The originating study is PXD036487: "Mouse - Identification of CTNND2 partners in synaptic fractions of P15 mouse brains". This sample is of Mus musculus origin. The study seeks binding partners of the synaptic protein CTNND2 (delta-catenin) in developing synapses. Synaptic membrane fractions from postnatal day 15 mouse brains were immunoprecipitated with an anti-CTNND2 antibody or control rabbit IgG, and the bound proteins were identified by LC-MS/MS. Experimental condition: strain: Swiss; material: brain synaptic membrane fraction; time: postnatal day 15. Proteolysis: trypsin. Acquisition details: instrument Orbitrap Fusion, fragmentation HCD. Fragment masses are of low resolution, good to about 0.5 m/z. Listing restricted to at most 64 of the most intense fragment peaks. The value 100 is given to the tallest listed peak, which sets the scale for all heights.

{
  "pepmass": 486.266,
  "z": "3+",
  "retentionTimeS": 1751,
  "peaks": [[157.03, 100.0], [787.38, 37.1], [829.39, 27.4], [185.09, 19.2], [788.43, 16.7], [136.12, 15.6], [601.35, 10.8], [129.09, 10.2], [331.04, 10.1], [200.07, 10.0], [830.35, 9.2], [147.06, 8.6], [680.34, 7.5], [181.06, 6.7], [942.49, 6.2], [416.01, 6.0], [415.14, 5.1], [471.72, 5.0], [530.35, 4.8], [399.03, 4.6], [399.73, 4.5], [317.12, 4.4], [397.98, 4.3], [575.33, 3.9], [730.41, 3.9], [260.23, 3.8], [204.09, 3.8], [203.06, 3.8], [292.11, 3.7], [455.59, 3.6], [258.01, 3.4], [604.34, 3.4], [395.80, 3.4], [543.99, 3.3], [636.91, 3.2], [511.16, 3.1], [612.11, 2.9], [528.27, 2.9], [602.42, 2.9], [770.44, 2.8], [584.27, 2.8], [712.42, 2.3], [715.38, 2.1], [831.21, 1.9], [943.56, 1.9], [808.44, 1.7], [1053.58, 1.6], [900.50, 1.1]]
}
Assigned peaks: [(129.09, "y1-H2O"), (147.06, "y1"), (157.03, "a2"), (185.09, "b2"), (200.07, "y2-H2O"), (415.14, "y7 2+"), (471.72, "y8 2+"), (604.34, "y5"), (636.91, "y11 2+"), (829.39, "y7"), (830.35, "y7 isotope"), (942.49, "y8"), (943.56, "y8 isotope")]
Proposed sequence: AIMAQLPQEEKAK
P(correct): 90%
Modifications: none | Formula: C63H109N17O20S | Calculated mass: 1455.7755 Da | Intensity explained: 51% | Source protein: Catenin alpha-2 (Ctnna2, Q61301) | Protein's organism: Mus musculus | Neutral mass: 1455.776 Da | Order taken from the database: A1-I2, M3-Q5, P7-Q8, E9-A12